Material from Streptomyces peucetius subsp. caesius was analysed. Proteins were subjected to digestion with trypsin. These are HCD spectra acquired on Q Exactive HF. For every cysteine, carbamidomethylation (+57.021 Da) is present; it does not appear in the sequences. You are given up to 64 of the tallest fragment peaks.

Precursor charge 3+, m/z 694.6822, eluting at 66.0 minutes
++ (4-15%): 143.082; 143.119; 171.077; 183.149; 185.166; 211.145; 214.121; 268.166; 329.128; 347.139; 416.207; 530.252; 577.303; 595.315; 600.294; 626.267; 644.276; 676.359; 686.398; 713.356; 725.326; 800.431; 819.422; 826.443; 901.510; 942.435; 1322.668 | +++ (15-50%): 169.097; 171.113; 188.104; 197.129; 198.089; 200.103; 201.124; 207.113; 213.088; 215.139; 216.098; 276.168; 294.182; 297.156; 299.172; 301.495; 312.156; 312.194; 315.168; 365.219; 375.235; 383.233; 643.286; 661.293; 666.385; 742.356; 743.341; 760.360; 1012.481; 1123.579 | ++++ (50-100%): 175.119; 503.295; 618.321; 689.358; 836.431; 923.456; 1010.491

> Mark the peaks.
143.119: internal VA-CO
171.113: internal VA
175.119: y(1)
188.104: a(2)
198.089: b(2)-H2O
200.103: internal AQ
201.124: internal TV
214.121: internal VN
216.098: b(2)
276.168: y(2)
297.156: b(3)-H2O
299.172: internal VAQ
315.168: b(3)
329.128: internal NTM-H2O
347.139: internal NTM
375.235: y(3)
503.295: y(4)
530.252: b(5)
618.321: y(5)
643.286: b(6)-H2O
644.276: b(6)-NH3
661.293: b(6)
689.358: y(6)
742.356: b(7)-H2O
743.341: b(7)-NH3
760.360: b(7)
836.431: y(7)
923.456: y(8)
942.435: b(9)-NH3
1010.491: y(9)
1123.579: y(10)
1322.668: y(12)

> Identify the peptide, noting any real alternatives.
NTVNTMVAQLSSFADQVTR 99%

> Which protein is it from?
histidine kinase (OGH68_27195, A0ABY6IFS0), residues 538 to 556.

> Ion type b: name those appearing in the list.
b2, b3, b5, b6 and b7.

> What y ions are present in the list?
y1, y2, y3, y4, y5, y6, y7, y8, y9, y10 and y12.